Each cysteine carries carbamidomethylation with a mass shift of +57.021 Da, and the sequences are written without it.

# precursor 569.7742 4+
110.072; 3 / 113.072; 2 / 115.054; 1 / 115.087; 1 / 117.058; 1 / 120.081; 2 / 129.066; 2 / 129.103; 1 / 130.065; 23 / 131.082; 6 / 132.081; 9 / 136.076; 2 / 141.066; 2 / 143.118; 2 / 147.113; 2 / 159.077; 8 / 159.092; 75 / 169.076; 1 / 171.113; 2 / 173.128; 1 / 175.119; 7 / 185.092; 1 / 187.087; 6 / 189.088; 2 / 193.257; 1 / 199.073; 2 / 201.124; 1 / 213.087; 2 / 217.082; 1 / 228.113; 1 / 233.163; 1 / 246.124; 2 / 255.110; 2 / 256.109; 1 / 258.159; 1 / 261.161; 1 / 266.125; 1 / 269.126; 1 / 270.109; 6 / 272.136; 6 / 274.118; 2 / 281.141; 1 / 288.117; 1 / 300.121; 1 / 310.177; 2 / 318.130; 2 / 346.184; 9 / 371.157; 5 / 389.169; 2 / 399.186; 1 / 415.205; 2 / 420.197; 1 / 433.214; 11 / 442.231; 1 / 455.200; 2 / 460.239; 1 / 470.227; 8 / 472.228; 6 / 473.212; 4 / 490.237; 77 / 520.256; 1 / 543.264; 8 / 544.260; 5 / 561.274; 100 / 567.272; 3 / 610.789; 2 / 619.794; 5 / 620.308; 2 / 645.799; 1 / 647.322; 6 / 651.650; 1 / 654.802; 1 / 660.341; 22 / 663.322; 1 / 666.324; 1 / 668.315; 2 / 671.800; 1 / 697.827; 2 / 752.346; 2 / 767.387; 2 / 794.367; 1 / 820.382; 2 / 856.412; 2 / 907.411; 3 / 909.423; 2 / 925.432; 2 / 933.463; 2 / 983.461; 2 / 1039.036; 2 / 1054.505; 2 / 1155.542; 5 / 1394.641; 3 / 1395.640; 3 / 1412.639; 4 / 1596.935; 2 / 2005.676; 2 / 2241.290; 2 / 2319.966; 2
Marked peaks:
| m/z | ion |
|---|---|
| 175.119 | y1 +R |
| 346.184 | y3 +GN |
| 433.214 | y4 +S |
| 490.237 | y5 +G |
| 561.274 | y6 +A |
| 281.141 | y6++ |
| 660.341 | y7 +V |
| 933.463 | y9 +SW |
| 647.322 | y13++ |
| 520.256 | y15+++ +HQ |
| 159.077 | b2 +AS |
| 288.117 | b3 +E |
| 389.169 | b4 +T |
| 983.461 | b9 |
| 1054.505 | b10 +A |
| 1155.542 | b11 +T |
| 272.136 | y2-NH3 |
| 415.205 | y4-H2O |
| 472.228 | y5-H2O |
| 473.212 | y5-NH3 |
| 543.264 | y6-H2O |
| 141.066 | b2-H2O |
| 270.109 | b3-H2O |
| 371.157 | b4-H2O |
| 470.227 | b5-H2O |
| 619.794 | b12-H2O++ |
| 663.322 | b13-H2O++ |
| 1412.639 | b14-H2O |
| 131.082 | a2 |
| 129.066 | int. AG |
| 143.118 | int. VA-CO |
| 171.113 | int. VA |
| 173.128 | int. TV-CO |
| 189.088 | int. TS |
| 199.073 | int. SE-H2O |
| 201.124 | int. TV |
| 217.082 | int. SE |
| 246.124 | int. SW-CO |
| 256.109 | int. SW-H2O |
| 266.125 | int. HQ |
| 274.118 | int. SW |
| 300.121 | int. SET-H2O |
| 318.130 | int. SET |
| 110.072 | H immonium |
| 159.092 | W immonium |
Proposed peptide: ASETVMVHQATTSSWVAGSGNR
Confidence: very strong, 99%
Monoisotopic mass: 2275.0651 Da
Measured neutral mass: 2275.068 Da
Order not shown by the fragments: A1-S2, V5-V7, H8-Q9, T12-S13, S14-W15, G20-N21

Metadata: The sample originates from Homo sapiens. Digestion was done with trypsin. Fragmentation was done with HCD.